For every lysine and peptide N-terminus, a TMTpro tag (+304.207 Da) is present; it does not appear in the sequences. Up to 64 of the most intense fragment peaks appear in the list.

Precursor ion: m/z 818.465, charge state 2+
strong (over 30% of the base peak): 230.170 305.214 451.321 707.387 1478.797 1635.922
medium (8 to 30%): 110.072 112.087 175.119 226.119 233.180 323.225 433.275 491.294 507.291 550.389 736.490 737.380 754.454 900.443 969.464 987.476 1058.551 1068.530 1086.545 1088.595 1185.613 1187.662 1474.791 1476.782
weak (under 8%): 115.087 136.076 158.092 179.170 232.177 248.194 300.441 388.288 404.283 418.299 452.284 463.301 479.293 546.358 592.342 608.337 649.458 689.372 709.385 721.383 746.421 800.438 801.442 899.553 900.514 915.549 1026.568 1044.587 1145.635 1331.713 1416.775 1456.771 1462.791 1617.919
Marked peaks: -
Proposed sequence: unidentified
Measured neutral mass: 1634.915 Da

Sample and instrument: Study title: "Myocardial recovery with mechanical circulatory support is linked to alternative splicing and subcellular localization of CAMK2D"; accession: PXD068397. Sample from Homo sapiens. Enzymatic digestion was performed using trypsin. Note that the instrument was Q Exactive HF-X. Note that fragments of known charge are reported as if singly charged.